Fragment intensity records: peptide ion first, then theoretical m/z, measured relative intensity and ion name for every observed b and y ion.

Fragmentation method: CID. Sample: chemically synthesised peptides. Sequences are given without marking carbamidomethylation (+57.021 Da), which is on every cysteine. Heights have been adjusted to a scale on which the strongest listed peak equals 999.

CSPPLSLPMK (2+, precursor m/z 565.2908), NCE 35
248.070	179	b2
278.153	4	y2
288.165	15	y5++
345.123	31	b3
375.206	129	y3
393.233	8	y7++
441.760	999	y8++
442.175	999	b4
485.276	44	y9++
488.290	54	y4
575.322	32	y5
642.292	12	b6
688.406	12	y6
755.376	95	b7
785.459	75	y7
852.428	11	b8
882.512	779	y8
969.544	10	y9
983.469	27	b9

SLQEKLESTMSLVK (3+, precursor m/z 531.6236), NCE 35
201.123	105	b2
246.181	10	y2
289.173	2	y5++
329.182	16	b3
339.696	7	y6++
350.205	13	b6++
359.265	8	y3
383.212	29	y7++
414.727	77	b7++
446.297	40	y4
458.225	45	b4
458.243	45	b8++
504.276	32	y9++
508.767	27	b9++
568.323	17	y10++
574.287	20	b10++
577.338	53	y5
586.320	15	b5
632.844	249	y11++
674.345	23	b12++
678.385	45	y6
696.874	999	y12++
699.404	40	b6
723.879	45	b13++
753.416	6	y13++
765.417	75	y7
828.446	27	b7
894.460	11	y8
915.478	8	b8
1007.544	2	y9
1016.526	6	b9
1135.639	2	y10
1234.598	1	b11
1264.682	1	y11

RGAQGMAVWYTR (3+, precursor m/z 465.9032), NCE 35
143.087	7	b3++
175.119	74	y1
207.116	53	b4++
214.130	6	b2
220.119	13	y3++
276.167	98	y2
285.167	16	b3
301.147	108	b6++
313.158	438	y4++
336.666	379	b7++
362.692	355	y5++
386.200	688	b8++
398.211	110	y6++
413.226	55	b4
439.230	483	y3
463.731	2	y7++
470.247	83	b5
479.240	325	b9++
492.242	19	y8++
556.271	32	y9++
560.771	188	b10++
591.790	44	y10++
601.287	160	b6
611.295	211	b11++
620.301	22	y11++
625.309	999	y4
672.325	423	b7
724.378	213	y5
771.393	317	b8
795.415	84	y6
957.472	13	b9

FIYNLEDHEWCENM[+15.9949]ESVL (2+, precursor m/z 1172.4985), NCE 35
424.223	4	b3
447.245	10	y4
538.266	4	b4
581.264	2	b9++
594.280	34	y5
651.350	18	b5
708.323	106	y6
754.319	3	b11++
780.393	18	b6
837.366	91	y7
847.327	8	y13++
875.862	52	b13++
895.420	54	b7
997.396	360	y8
1013.901	921	b15++
1032.479	78	b8
1042.422	154	y16++
1057.417	759	b16++
1098.964	350	y17++
1106.951	999	b17++
1161.521	101	b9
1183.476	35	y9
1312.518	28	y10
1347.600	717	b10
1449.577	30	y11
1507.631	257	b11
1564.604	64	y12
1636.674	385	b12
1693.647	47	y13
1750.717	163	b13
1806.731	33	y14
1897.752	94	b14
1920.774	11	y15

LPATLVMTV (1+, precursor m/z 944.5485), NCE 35
282.181	4	b3
350.174	17	y3
383.229	190	b4
449.243	11	y4
496.313	255	b5
562.327	15	y5
595.381	999	b6
663.375	96	y6
726.422	627	b7
734.412	22	y7
827.470	415	b8
831.464	44	y8

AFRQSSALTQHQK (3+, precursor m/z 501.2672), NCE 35
147.113	16	y1
188.111	2	b3++
206.619	4	y3++
219.113	14	b2
270.648	15	y4++
275.171	149	y2
295.656	10	b5++
321.172	270	y5++
339.172	54	b6++
374.690	197	b7++
375.214	197	b3
377.714	346	y6++
412.230	255	y3
413.233	228	y7++
431.233	131	b8++
456.749	54	y8++
481.756	140	b9++
540.289	251	y4
545.786	47	b10++
564.294	20	y10++
590.305	75	b5
614.315	433	b11++
641.337	999	y5
642.344	242	y11++
677.337	265	b6
678.344	510	b12++
715.879	37	y12++
748.374	827	b7
754.421	333	y6
825.458	116	y7
861.458	190	b8
912.490	14	y8
962.505	31	b9
1090.564	64	b10
1127.580	1	y10
1227.623	9	b11

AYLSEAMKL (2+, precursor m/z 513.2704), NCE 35
235.108	542	b2
260.197	298	y2
296.162	1	y5++
348.192	313	b3
391.237	107	y3
396.220	114	y7++
435.224	79	b4
447.723	544	b8++
462.274	144	y4
477.752	48	y8++
564.266	102	b5
591.317	141	y5
635.304	120	b6
678.349	783	y6
766.344	534	b7
791.433	999	y7
894.439	473	b8
954.496	12	y8

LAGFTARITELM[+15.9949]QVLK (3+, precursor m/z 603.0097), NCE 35
185.128	39	b2
242.150	15	b3
244.166	4	y4++
260.197	9	y2
317.683	3	y5++
359.206	12	b7++
359.265	12	y3
374.225	22	y6++
389.218	19	b4
438.747	6	y7++
466.272	17	b9++
487.324	13	y4
490.266	22	b5
530.793	28	b10++
545.812	27	y9++
561.303	19	b6
587.335	18	b11++
623.863	15	y10++
634.359	18	y5
659.382	62	y11++
660.853	22	b12++
709.905	195	y12++
717.404	11	b7
747.443	24	y6
774.416	87	b14++
783.440	38	y13++
811.950	999	y14++
830.958	126	b15++
847.469	169	y15++
876.486	35	y7
931.536	4	b9
977.534	54	y8
1060.579	23	b10
1090.618	3	y9
1173.663	2	b11
1320.698	2	b12
1418.804	1	y12

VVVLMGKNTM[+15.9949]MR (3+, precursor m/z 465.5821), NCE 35
175.119	18	y1
199.144	165	b2
227.101	18	y3++
298.213	62	b3
306.159	11	y2
334.646	19	y5++
364.230	13	b7++
398.694	16	y6++
411.297	41	b4
421.252	23	b8++
427.205	145	y7++
471.776	8	b9++
492.725	137	y8++
542.337	45	b5
545.293	16	b10++
549.267	231	y9++
554.242	27	y4
598.801	999	y10++
599.359	999	b6
610.814	14	b11++
648.335	60	y11++
668.285	21	y5
727.453	16	b7
796.380	1	y6
841.496	1	b8
942.544	2	b9

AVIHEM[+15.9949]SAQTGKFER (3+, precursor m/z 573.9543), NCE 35
171.113	35	b2
175.119	36	y1
211.132	5	b4++
226.119	8	y3++
284.197	24	b3
290.166	9	y4++
304.162	10	y2
318.677	18	y5++
349.171	2	b6++
369.201	71	y6++
392.687	16	b7++
421.256	93	b4
428.205	30	b8++
433.230	28	y7++
451.230	132	y3
468.749	43	y8++
492.234	29	b9++
512.265	90	y9++
542.758	54	b10++
550.298	185	b5
579.325	32	y4
585.782	128	y10++
635.316	11	b12++
636.346	148	y5
650.304	526	y11++
697.334	44	b6
708.851	22	b13++
718.833	999	y12++
737.394	190	y6
773.372	134	b14++
775.375	637	y13++
784.366	37	b7
824.909	5	y14++
855.403	57	b8
865.453	93	y7
936.490	8	y8
983.461	54	b9
1023.522	11	y9
1084.509	14	b10
1141.531	11	b11
1170.557	8	y10
1299.600	7	y11

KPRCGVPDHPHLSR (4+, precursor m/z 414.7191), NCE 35
131.579	3	y2++
171.436	5	y4+++
175.119	14	y1
181.434	3	b4+++
188.121	1	y3++
200.441	3	b5+++
226.155	10	b2
233.464	3	b6+++
249.473	6	y6+++
256.651	73	y4++
262.151	60	y2
265.815	6	b7+++
271.647	9	b4++
300.158	7	b5++
305.177	999	y5++
320.167	55	y8+++
349.692	151	b6++
349.843	151	b9+++
353.189	8	y9+++
372.197	91	y10+++
373.706	360	y6++
375.235	148	y3
382.194	8	b10+++
398.218	40	b7++
425.540	3	y11+++
431.220	9	y7++
455.732	211	b8++
477.574	25	y12+++
479.746	245	y8++
494.586	13	b13+++
512.294	100	y4
524.261	348	b9++
529.281	13	y9++
542.287	13	b4
572.788	10	b10++
599.308	1	b5
609.347	95	y5
637.807	6	y11++
641.317	1	b11++
698.377	14	b6
741.375	1	b13++
746.406	5	y6
764.383	1	y13++
795.429	3	b7
861.433	1	y7
910.456	6	b8

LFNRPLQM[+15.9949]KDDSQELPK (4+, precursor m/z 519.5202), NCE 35
147.113	7	y1
179.128	2	y3++
243.650	19	y4++
244.166	216	y2
261.160	999	b2
266.156	67	b4++
314.682	27	b5++
351.195	49	y6++
357.250	312	y3
371.224	130	b6++
375.203	24	b3
382.215	32	b9+++
408.709	18	y7++
420.557	26	b10+++
435.253	164	b7++
445.547	49	y11+++
458.899	235	b11+++
483.241	88	y12+++
486.292	377	y4
487.910	115	b12+++
508.771	168	b8++
530.269	100	y9++
530.596	100	b13+++
531.304	95	b4
603.787	294	y10++
611.305	80	b15+++
614.351	57	y5
628.357	70	b5
630.332	47	b10++
643.656	64	b16+++
667.816	210	y11++
687.845	122	b11++
701.383	374	y6
724.359	31	y12++
731.361	136	b12++
741.441	63	b6
772.885	139	y13++
795.391	77	b13++
816.410	75	y7
869.499	47	b7
916.454	78	b15++
931.437	136	y8
1016.535	5	b8
1059.532	17	y9
1206.567	3	y10

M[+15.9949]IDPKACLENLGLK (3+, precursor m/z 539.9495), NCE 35
159.113	1	y3++
260.197	5	y2
261.127	71	b2
272.676	2	y5++
301.154	1	b5++
317.218	12	y3
337.198	8	y6++
376.154	128	b3
393.740	13	y7++
416.688	21	b7++
430.302	9	y4
473.206	81	b4
473.230	81	b8++
473.755	25	y8++
509.273	22	y9++
544.345	13	y5
573.321	18	y10++
594.773	8	b10++
601.301	5	b5
621.847	999	y11++
651.315	7	b11++
672.339	5	b6
673.388	65	y6
679.361	618	y12++
679.826	618	b12++
735.903	70	y13++
736.368	70	b13++
786.472	31	y7
832.369	8	b7
945.453	3	b8
946.503	9	y8
1017.540	12	y9
1074.496	1	b9
1145.635	1	y10

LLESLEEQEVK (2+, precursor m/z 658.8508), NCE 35
227.175	207	b2
246.181	74	y2
356.218	147	b3
375.224	103	y3
381.187	14	y6++
443.250	111	b4
481.245	5	y8++
503.282	206	y4
545.767	184	y9++
556.334	244	b5
602.309	137	y10++
632.325	391	y5
685.377	109	b6
761.368	999	y6
814.419	94	b7
874.452	260	y7
942.478	113	b8
961.484	717	y8
1071.520	144	b9
1090.526	948	y9
1170.589	279	b10
1203.610	23	y10